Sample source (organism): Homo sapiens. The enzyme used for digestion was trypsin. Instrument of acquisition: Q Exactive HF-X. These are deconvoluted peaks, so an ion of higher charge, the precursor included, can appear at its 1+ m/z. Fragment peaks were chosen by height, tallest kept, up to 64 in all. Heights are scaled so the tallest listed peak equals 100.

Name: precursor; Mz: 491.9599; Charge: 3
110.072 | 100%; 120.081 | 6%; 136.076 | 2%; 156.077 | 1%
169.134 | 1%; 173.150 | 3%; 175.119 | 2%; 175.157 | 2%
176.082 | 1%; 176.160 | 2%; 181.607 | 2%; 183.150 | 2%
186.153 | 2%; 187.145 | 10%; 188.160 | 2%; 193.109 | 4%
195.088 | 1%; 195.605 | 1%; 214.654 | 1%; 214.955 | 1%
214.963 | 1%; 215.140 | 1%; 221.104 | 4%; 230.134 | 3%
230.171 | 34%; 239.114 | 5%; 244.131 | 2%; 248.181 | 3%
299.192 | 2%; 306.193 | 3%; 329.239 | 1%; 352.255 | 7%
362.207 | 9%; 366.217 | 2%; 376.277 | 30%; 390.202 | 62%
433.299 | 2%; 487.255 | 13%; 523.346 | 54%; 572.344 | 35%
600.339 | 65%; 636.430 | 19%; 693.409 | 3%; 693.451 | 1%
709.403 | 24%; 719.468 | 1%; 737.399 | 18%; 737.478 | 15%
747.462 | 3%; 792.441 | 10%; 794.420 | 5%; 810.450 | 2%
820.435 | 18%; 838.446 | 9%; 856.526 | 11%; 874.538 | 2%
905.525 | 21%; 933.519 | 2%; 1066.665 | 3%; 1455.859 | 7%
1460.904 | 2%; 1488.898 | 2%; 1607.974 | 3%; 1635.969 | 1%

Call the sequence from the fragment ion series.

A neutral mass of 1472.858 Da follows from the precursor at m/z 491.9599 with charge 3+.

From a start of water plus a proton (19.018), the y ions read from the C-terminal end:
y1 376.277: +357.259 = K(+229.16)
y2 523.346: +147.069 = F
y3 636.430: +113.084 = L/I
y4 737.478: +101.048 = T
y5 874.538: +137.060 = H
Taking the last y ion from MH+ leaves 599.33 = a gap that this step does not resolve

b ladder, read from the N-terminal end, beginning with a proton (1.007):
b1 390.202: +389.195 = C(+57.02) with the terminal +229.16
b2 487.255: +97.053 = P
b3 600.339: +113.084 = L/I
b4 737.399: +137.060 = H
b5 838.446: +101.047 = T
Spacing between the final b ion and MH+ minus water: 617.41 = a gap that this step does not resolve

Match = [+229.1629]-C[+57.0215]PLHTIFK[+229.1629], mass (calc.) = 1472.858 Da. The mass differences alone cannot distinguish L from I.

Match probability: 0.99
Peaks accounted for: H immonium at 110.07 | F immonium at 120.08 | internal TI-CO at 187.15 | internal TI at 215.14 | internal HT-H2O at 221.10 | tag ion at 230.17 | internal HT at 239.11 | a(1) at 362.21 | y(1) at 376.28 | b(1) at 390.20 | b(2) at 487.26 | y(2) at 523.35 | a(3) at 572.34 | b(3) at 600.34 | y(3) at 636.43 | a(4) at 709.40 | y(4)-H2O at 719.47 | b(4) at 737.40 | y(4) at 737.48 | a(5) at 810.45 | b(5)-H2O at 820.44 | b(5) at 838.45 | y(5)-H2O at 856.53 | y(5) at 874.54 | b(6)-H2O at 933.52 | y(7)-H2O at 1066.67